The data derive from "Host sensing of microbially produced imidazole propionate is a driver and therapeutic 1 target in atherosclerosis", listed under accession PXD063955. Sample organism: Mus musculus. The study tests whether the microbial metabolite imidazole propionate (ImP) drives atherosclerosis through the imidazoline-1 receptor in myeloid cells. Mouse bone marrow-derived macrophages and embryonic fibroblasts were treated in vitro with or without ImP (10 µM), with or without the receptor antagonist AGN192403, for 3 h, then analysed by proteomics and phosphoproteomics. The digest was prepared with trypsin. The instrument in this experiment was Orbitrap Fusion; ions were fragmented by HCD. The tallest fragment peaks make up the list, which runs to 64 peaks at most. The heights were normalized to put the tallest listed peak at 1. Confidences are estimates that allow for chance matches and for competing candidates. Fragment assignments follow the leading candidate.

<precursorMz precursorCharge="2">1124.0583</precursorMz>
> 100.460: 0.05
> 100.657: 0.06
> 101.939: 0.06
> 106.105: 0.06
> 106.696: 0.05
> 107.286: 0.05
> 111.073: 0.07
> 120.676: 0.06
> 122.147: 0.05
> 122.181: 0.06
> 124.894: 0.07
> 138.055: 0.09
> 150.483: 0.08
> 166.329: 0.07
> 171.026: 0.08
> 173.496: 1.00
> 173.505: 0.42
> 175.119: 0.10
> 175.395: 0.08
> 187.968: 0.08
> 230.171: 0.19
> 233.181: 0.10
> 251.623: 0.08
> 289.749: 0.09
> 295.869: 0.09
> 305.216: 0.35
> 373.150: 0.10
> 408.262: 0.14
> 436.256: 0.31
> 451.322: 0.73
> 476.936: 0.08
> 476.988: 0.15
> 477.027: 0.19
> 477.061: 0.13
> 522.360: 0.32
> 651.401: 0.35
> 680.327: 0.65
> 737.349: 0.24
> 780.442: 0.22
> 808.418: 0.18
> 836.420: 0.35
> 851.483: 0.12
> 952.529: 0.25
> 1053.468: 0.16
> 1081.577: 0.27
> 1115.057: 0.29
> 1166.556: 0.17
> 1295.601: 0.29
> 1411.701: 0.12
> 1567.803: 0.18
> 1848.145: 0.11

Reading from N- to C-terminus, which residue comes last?
That is lysine (K).

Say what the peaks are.
- 451.322: y1 +K(tmtpro)
- 522.360: y2 +A
- 651.401: y3 +E
- 780.442: y4 +E
- 851.483: y5 +A
- 952.529: y6 +T
- 1081.577: y7 +E
- 1411.701: y10 +GC(cam)L
- 1567.803: y12 +GV
- 436.256: b1 +(tmtpro)-M
- 680.327: b3 +ED
- 737.349: b4 +G
- 836.420: b5 +V
- 1053.468: b7 +GC(cam)
- 1166.556: b8 +L
- 1295.601: b9 +E
- 408.262: a1
- 808.418: a5
- 1115.057: p-H2O^2
- 305.216: cleaved tag

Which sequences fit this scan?
(tmtpro)-MEDGVGC(cam)LETAEEAK(tmtpro) [almost certain]

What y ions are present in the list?
y1, y2, y3, y4, y5, y6, y7, y10 and y12.

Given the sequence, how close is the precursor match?
A theoretical m/z of 1124.0601 puts the error at -1.6 ppm.

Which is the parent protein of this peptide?
Myosin-9 (Myh9, Q8VDD5), residues 1373 to 1387.